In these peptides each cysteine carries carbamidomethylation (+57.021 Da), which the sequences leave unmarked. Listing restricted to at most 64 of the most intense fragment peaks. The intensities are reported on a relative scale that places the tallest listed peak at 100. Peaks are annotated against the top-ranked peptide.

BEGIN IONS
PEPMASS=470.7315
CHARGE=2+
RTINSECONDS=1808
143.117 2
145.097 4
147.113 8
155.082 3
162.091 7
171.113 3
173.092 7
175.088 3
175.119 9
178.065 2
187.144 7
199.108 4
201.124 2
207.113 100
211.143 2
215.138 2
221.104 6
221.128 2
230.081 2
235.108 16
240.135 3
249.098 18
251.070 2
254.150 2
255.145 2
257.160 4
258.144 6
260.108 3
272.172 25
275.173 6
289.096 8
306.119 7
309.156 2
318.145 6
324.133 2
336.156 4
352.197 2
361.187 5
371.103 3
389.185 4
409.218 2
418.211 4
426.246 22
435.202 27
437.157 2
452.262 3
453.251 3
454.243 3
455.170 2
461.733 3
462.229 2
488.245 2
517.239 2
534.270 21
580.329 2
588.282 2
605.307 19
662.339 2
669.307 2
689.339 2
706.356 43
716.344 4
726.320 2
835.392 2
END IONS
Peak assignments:
147.113 → y1
275.173 → y2
435.202 → y3
534.270 → y4
605.307 → y5
706.356 → y6
235.108 → b2
336.156 → b3
257.160 → y2-H2O
258.144 → y2-NH3
517.239 → y4-NH3
588.282 → y5-NH3
418.211 → y7-H2O(2+)
318.145 → b3-H2O
389.185 → b4-H2O
488.245 → b5-H2O
207.113 → a2
143.117 → int. AV-CO
145.097 → int. TA-CO
155.082 → int. TA-H2O
171.113 → int. AV
173.092 → int. TA
260.108 → int. VC
289.096 → int. CQ
Best candidate: SFTAVCQK
Estimated confidence: confident
Modifications: only the fixed ones
Precursor mass error: +0.0 ppm
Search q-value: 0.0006
Protein: Mannan-binding lectin serine protease 2 (Masp2, Q91WP0)
Protein positions: 343-350
Observed mass: 939.448 Da
Order not fixed by the main ion series: S1-F2

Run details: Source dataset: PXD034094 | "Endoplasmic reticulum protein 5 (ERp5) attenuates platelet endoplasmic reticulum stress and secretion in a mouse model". Taxonomy: Mus musculus. The sample: genotype: wild type; material: platelet releasate; treatment: thrombin 0.5 U/ml; time: 5 min; sex: male. The digestion used trypsin. Instrument and fragmentation method: Q Exactive HF, HCD.